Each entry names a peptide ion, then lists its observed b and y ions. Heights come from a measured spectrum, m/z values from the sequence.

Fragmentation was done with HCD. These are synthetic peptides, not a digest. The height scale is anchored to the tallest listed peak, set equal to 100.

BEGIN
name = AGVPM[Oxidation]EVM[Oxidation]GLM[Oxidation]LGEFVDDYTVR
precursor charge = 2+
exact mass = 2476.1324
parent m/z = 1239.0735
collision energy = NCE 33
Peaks
* 175.119: 68 "y1"
* 228.134: 17 "b3"
* 325.187: 13 "b4"
* 375.235: 24 "y3"
* 538.298: 100 "y4"
* 601.265: 13 "b6"
* 653.325: 66 "y5"
* 700.333: 17 "b7"
* 768.352: 34 "y6"
* 867.421: 28 "y7"
* 1014.489: 60 "y8"
* 1125.510: 28 "y19²⁺"
* 1143.532: 33 "y9"
* 1200.553: 98 "y10"
* 1313.637: 76 "y11"
* 1460.673: 43 "y12"
* 1630.778: 41 "y14"
END

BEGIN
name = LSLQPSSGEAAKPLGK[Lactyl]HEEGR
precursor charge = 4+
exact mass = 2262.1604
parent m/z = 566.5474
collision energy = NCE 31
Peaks
* 175.119: 3 "y1"
* 181.095: 2 "y3²⁺"
* 201.123: 39 "b2"
* 232.140: 11 "y2"
* 314.146: 5 "y5²⁺"
* 314.207: 2 "b3"
* 361.183: 5 "y3"
* 365.524: 1 "y9³⁺"
* 408.223: 1 "y10³⁺"
* 414.204: 3 "y6²⁺"
* 442.266: 6 "b4"
* 442.715: 1 "y7²⁺"
* 455.581: 4 "y12³⁺"
* 490.226: 5 "y4"
* 499.257: 1 "y8²⁺"
* 517.602: 2 "y14³⁺"
* 546.613: 10 "y15³⁺"
* 547.783: 31 "y9²⁺"
* 575.624: 11 "y16³⁺"
* 585.312: 1 "b12²⁺"
* 607.974: 100 "y17³⁺"
* 611.831: 8 "y10²⁺"
* 627.284: 14 "y5"
* 647.349: 9 "y11²⁺"
* 650.661: 1 "y18³⁺"
* 678.016: 1 "b19³⁺"
* 682.868: 14 "y12²⁺"
* 713.383: 1 "b7"
* 747.389: 5 "y13²⁺"
* 775.900: 11 "y14²⁺"
* 819.416: 27 "y15²⁺"
* 862.932: 38 "y16²⁺"
* 884.422: 7 "y7"
* 911.458: 39 "y17²⁺"
* 975.487: 1 "y18²⁺"
* 997.506: 3 "y8"
* 1016.521: 1 "b19²⁺"
* 1094.559: 25 "y9"
* 1222.654: 3 "y10"
* 1293.691: 1 "y11"
* 1364.728: 1 "y12"
END

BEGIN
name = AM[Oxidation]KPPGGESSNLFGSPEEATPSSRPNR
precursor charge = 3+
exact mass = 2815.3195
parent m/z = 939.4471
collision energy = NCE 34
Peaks
* 175.119: 11 "y1"
* 219.080: 14 "b2"
* 386.215: 5 "y3"
* 407.220: 3 "y7²⁺"
* 493.262: 2 "y9²⁺"
* 557.784: 3 "y10²⁺"
* 670.831: 3 "y12²⁺"
* 742.858: 4 "y14²⁺"
* 813.433: 3 "y7"
* 816.392: 4 "y15²⁺"
* 872.934: 4 "y16²⁺"
* 929.956: 2 "y17²⁺"
* 973.472: 3 "y18²⁺"
* 985.517: 3 "y9"
* 1016.988: 6 "y19²⁺"
* 1081.509: 3 "y20²⁺"
* 1110.020: 6 "y21²⁺"
* 1138.531: 12 "y22²⁺"
* 1187.057: 38 "y23²⁺"
* 1235.583: 100 "y24²⁺"
* 1299.631: 5 "y25²⁺"
END

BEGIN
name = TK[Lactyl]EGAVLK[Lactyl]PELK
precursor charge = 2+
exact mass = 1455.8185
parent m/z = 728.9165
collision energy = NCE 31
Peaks
* 147.113: 17 "y1"
* 260.197: 18 "y2"
* 302.171: 75 "b2"
* 400.250: 1 "y6²⁺"
* 431.214: 27 "b3"
* 486.292: 100 "y4"
* 488.235: 6 "b4"
* 559.272: 5 "b5"
* 599.322: 4 "b10²⁺"
* 658.341: 5 "b6"
* 686.408: 31 "y5"
* 771.425: 2 "b7"
* 799.492: 24 "y6"
* 898.561: 13 "y7"
* 969.598: 7 "y8"
* 971.541: 3 "b8"
* 1026.619: 36 "y9"
* 1155.662: 40 "y10"
* 1310.720: 1 "b11"
END

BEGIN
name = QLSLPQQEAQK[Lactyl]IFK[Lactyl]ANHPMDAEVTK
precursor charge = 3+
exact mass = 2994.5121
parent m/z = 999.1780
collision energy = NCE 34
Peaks
* 147.113: 29 "y1"
* 242.150: 90 "b2"
* 248.160: 49 "y2"
* 329.182: 97 "b3"
* 347.229: 21 "y3"
* 547.309: 34 "y5"
* 793.376: 17 "y7"
* 890.429: 100 "y8"
* 995.516: 18 "b9"
* 1027.488: 20 "y9"
* 1141.531: 24 "y10"
* 1165.078: 13 "y19²⁺"
* 1212.568: 27 "y11"
* 1277.634: 15 "y21²⁺"
* 1412.684: 22 "y12"
* 1559.752: 41 "y13"
* 1672.836: 22 "y14"
END

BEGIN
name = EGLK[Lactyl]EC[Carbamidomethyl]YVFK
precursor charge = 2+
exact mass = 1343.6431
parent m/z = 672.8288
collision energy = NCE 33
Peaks
* 147.113: 100 "y1"
* 187.071: 42 "b2"
* 294.181: 100 "y2"
* 300.155: 18 "b3"
* 315.161: 11 "b5²⁺"
* 358.675: 30 "y5²⁺"
* 393.250: 30 "y3"
* 556.313: 24 "y4"
* 1045.502: 60 "y7"
* 1158.586: 57 "y8"
* 1215.608: 12 "y9"
END

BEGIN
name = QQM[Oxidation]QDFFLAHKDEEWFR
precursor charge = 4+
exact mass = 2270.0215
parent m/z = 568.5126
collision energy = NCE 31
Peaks
* 175.119: 84 "y1"
* 257.124: 7 "b2"
* 322.187: 55 "y2"
* 382.849: 20 "y8³⁺"
* 404.160: 11 "b3"
* 406.528: 12 "y9³⁺"
* 441.193: 10 "y6²⁺"
* 444.223: 16 "y10³⁺"
* 464.224: 5 "b11³⁺"
* 493.246: 21 "y11³⁺"
* 505.241: 32 "y7²⁺"
* 508.267: 60 "y3"
* 532.218: 12 "b4"
* 542.268: 61 "y12³⁺"
* 573.770: 98 "y8²⁺"
* 609.289: 100 "y9²⁺"
* 637.309: 28 "y4"
* 647.245: 29 "b5"
* 665.831: 94 "y10²⁺"
* 672.309: 14 "y15³⁺"
* 739.365: 76 "y11²⁺"
* 766.352: 28 "y5"
* 794.314: 18 "b6"
* 812.899: 11 "y12²⁺"
* 870.412: 19 "y13²⁺"
* 881.379: 55 "y6"
* 882.388: 15 "b14²⁺"
* 941.382: 4 "b7"
* 975.428: 1 "b15²⁺"
* 1009.474: 65 "y7"
* 1146.533: 13 "y8"
* 1217.570: 4 "y9"
END

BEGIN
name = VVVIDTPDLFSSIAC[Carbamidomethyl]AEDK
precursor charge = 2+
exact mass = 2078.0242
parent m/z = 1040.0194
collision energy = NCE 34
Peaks
* 147.113: 18 "y1"
* 199.144: 100 "b2"
* 262.140: 12 "y2"
* 298.213: 60 "b3"
* 462.219: 11 "y4"
* 622.250: 22 "y5"
* 693.287: 38 "y6"
* 806.371: 15 "y7"
* 893.403: 14 "y8"
* 980.435: 27 "y9"
* 1127.504: 24 "y10"
* 1240.588: 13 "y11"
* 1355.615: 10 "y12"
* 1452.667: 60 "y13"
* 1553.715: 12 "y14"
* 1668.742: 17 "y15"
* 1781.826: 6 "y16"
END

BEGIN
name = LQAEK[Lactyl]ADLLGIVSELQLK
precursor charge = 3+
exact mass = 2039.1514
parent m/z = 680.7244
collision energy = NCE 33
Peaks
* 147.113: 12 "y1"
* 242.150: 35 "b2"
* 260.197: 17 "y2"
* 313.187: 7 "b3"
* 321.676: 3 "b5²⁺"
* 357.195: 3 "b6²⁺"
* 388.255: 19 "y3"
* 414.709: 9 "b7²⁺"
* 442.230: 8 "b4"
* 471.251: 7 "b8²⁺"
* 501.340: 19 "y4"
* 527.793: 2 "b9²⁺"
* 556.303: 4 "b10²⁺"
* 630.382: 23 "y5"
* 642.346: 13 "b5"
* 713.383: 9 "b6"
* 717.414: 100 "y6"
* 816.483: 85 "y7"
* 828.410: 56 "b7"
* 929.567: 12 "y8"
* 941.494: 36 "b8"
* 986.588: 76 "y9"
* 1054.578: 5 "b9"
* 1099.672: 12 "y10"
* 1111.599: 25 "b10"
* 1224.683: 3 "b11"
END

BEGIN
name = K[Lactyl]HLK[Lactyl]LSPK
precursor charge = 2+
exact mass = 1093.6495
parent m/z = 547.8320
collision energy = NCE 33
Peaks
* 147.113: 23 "y1"
* 244.166: 11 "y2"
* 326.195: 6 "b4²⁺"
* 338.182: 9 "b2"
* 451.266: 17 "b3"
* 651.382: 100 "b4"
* 764.466: 98 "b5"
* 851.499: 5 "b6"
END

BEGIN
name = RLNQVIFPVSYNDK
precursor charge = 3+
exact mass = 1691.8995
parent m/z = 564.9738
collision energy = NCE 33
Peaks
* 147.113: 14 "y1"
* 256.651: 16 "b4²⁺"
* 262.140: 26 "y2"
* 270.192: 2 "b2"
* 306.185: 13 "b5²⁺"
* 362.727: 1 "b6²⁺"
* 363.177: 1 "y6²⁺"
* 376.183: 22 "y3"
* 384.235: 9 "b3"
* 411.703: 35 "y7²⁺"
* 485.237: 5 "y8²⁺"
* 512.294: 90 "b4"
* 539.246: 15 "y4"
* 611.362: 99 "b5"
* 626.278: 69 "y5"
* 724.446: 90 "b6"
* 725.346: 27 "y6"
* 822.399: 100 "y7"
* 871.515: 36 "b7"
* 969.468: 32 "y8"
* 1082.552: 6 "y9"
END

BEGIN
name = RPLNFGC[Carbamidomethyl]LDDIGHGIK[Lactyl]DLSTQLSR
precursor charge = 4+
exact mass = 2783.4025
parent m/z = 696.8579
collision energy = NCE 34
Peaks
* 175.119: 37 "y1"
* 254.161: 7 "b2"
* 262.151: 23 "y2"
* 302.674: 5 "y5²⁺"
* 314.682: 4 "b5²⁺"
* 343.193: 20 "b6²⁺"
* 367.245: 11 "b3"
* 375.235: 36 "y3"
* 481.288: 40 "b4"
* 503.294: 40 "y4"
* 604.341: 65 "y5"
* 628.357: 17 "b5"
* 679.830: 6 "b12²⁺"
* 685.378: 54 "b6"
* 691.373: 100 "y6"
* 713.886: 20 "y12²⁺"
* 742.397: 15 "y13²⁺"
* 776.870: 11 "b14²⁺"
* 798.939: 11 "y14²⁺"
* 804.457: 24 "y7"
* 856.452: 18 "y15²⁺"
* 913.966: 37 "y16²⁺"
* 919.484: 41 "y8"
* 933.470: 10 "b16²⁺"
* 970.508: 22 "y17²⁺"
* 1079.034: 6 "y19²⁺"
* 1119.600: 19 "y9"
* 1289.706: 27 "y11"
* 1358.652: 10 "b12"
* 1483.786: 6 "y13"
* 1552.733: 5 "b14"
END